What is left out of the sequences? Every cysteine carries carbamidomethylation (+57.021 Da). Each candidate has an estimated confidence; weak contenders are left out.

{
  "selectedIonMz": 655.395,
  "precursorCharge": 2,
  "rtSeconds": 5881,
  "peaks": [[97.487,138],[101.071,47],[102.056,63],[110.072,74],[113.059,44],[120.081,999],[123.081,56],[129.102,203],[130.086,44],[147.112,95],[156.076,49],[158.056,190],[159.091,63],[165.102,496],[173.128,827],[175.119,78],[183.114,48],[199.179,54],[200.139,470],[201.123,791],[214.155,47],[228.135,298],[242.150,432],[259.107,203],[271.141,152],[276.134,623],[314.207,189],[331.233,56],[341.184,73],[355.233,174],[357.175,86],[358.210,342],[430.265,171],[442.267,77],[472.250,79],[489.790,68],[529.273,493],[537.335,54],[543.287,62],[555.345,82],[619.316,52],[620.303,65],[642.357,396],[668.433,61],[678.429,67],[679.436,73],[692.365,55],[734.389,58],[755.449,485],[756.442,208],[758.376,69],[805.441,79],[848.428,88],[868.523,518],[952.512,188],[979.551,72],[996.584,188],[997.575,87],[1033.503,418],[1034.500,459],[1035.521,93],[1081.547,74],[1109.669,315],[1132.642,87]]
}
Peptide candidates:
1. TVLQLLLGNPNK: confident, 99%
Share of listed intensity explained: 48%; Cleavages seen: 9 of 11; Protein match: Nuclear receptor-interacting protein 1 (NRIP1, P48552); Taxon: Homo sapiens; Residues the ladder does not order: T1-V2, P10-N11
Marked peaks: 173.128 = a2+, 201.123 = b2+, 868.523 = y8+, 529.273 = y5+, 755.449 = y7+, 242.150 = int LQ, 642.357 = y6+, 358.210 = y3+, 1109.669 = y10+, 129.102 = y1-H2O+, 314.207 = b3+, 996.584 = y9+, 355.233 = int LQL, 147.112 = y1+, 555.345 = b5+, 472.250 = y4+, 442.267 = b4+, 341.184 = y3-NH3+, 979.551 = y9-NH3+, 668.433 = b6+, 537.335 = b5-H2O+, 183.114 = b2-H2O+, 214.155 = int LQ-CO, 101.071 = immonium Q, 130.086 = y1-NH3+

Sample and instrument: The sample material stems from Homo sapiens. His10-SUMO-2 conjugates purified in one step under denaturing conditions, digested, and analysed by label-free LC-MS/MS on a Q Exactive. Experimental condition: strain: U2OS; treatment: hydroxyurea; time: 2 h; extract: His10-SUMO-2 conjugate purification (denaturing). Protease for the digest: trypsin. Ions fragmented via HCD.